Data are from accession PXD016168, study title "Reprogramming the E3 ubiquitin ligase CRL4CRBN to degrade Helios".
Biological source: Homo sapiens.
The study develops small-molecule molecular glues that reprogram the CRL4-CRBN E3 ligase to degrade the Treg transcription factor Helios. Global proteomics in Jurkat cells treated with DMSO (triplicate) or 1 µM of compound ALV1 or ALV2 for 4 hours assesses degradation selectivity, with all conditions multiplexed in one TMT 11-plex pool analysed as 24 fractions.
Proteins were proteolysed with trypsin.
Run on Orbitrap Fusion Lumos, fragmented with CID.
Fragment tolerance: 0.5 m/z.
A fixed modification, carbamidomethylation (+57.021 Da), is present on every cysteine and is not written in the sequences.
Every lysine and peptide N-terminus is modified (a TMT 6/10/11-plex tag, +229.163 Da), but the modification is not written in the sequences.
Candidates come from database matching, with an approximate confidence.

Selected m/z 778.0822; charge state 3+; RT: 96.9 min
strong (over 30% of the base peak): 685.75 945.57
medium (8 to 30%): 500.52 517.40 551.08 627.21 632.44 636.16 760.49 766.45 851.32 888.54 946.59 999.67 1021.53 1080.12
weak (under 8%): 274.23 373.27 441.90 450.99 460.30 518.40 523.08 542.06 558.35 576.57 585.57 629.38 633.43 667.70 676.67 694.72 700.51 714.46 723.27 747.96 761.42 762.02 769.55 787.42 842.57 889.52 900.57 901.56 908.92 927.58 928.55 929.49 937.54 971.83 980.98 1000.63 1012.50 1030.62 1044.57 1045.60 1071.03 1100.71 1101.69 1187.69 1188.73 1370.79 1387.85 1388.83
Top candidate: QEAAASLVTSTVGQQN[Deamidated]GSVVR (firm, 98%)
Modifications: deamidation on N16 | Error: +0.6 ppm | Bond coverage: 17 of 20 | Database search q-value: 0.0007 | Protein match: Host cell factor 1 (HCFC1, P51610) | Species: Homo sapiens | Neutral mass: 2331.225 Da
Peak annotations: y2 274.23, y3 373.27, y4 460.30, y5 517.40, y6 632.44, y7 760.49, y8 888.54, y9 945.57, y10 1044.57, y10++ 523.08, b3 558.35, b4 629.38, b5 700.51, b6 787.42, b7 900.57, b8 999.67, b8++ 500.52, b9 1100.71, b9++ 551.08, b10 1187.69, b12 1387.85, b15++ 851.32, y9-H2O 927.58, b6-H2O 769.55, b11-H2O++ 636.16, b12-NH3 1370.79, b12-H2O++ 685.75, y5 isotope 518.40, y6 isotope 633.43, y7 isotope 761.42, y8 isotope 889.52, b7 isotope 901.56, y9 isotope 946.59, y10 isotope 1045.60